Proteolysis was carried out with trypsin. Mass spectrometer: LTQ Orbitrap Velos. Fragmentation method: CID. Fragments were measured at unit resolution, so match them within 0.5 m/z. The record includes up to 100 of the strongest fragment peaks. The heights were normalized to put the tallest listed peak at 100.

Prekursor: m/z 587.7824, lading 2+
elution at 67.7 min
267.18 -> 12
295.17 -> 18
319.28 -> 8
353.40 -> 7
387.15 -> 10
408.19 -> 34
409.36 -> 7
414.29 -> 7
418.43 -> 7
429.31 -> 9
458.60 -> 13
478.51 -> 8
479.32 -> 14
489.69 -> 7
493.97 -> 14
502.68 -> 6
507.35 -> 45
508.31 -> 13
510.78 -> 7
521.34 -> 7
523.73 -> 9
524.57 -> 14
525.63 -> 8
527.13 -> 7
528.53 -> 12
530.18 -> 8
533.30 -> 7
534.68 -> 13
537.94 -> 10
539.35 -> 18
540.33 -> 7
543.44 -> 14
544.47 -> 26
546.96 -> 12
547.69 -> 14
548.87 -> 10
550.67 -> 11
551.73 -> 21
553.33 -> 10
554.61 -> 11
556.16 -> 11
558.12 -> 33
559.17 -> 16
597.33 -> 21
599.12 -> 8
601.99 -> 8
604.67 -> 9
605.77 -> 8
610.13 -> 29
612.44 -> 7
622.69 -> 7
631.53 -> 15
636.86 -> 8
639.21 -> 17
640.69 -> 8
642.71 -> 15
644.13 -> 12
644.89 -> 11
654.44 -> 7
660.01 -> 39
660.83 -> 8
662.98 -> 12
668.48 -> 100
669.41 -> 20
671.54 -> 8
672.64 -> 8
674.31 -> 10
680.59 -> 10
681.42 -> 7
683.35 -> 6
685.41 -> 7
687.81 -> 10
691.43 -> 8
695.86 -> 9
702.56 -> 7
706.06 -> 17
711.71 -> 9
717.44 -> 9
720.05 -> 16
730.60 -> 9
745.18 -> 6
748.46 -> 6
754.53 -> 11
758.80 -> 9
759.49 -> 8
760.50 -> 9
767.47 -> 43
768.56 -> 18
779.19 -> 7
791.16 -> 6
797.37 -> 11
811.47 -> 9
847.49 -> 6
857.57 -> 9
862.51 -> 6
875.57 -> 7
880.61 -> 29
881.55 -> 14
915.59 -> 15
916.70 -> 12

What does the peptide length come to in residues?
It has 10 residues.

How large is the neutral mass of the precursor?
1173.550 Da, the result of (m/z minus 1.00728) times 2.

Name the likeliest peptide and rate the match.
#1 MYLVAYDGSR [98%]

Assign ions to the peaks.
{"668.48": "y6", "507.35": "b4", "767.47": "y7", "408.19": "b3", "880.61": "y8", "597.33": "y5", "669.41": "y6 iso1", "768.56": "y7 iso1", "295.17": "b2", "881.55": "y8 iso1", "479.32": "a4", "508.31": "b4 iso1", "267.18": "a2", "319.28": "y3", "409.36": "b3 iso1", "862.51": "y8-18"}

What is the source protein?
Universal stress protein (JK351_10175, A0A8T5CDK5), residues 1 to 10.

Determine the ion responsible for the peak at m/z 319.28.
The identity of the m/z 319.28 peak is y3: the last 3 residues (GSR), charge 1+.

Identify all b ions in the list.
b2, b3 and b4.

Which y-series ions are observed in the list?
y3, y5, y6, y7 and y8.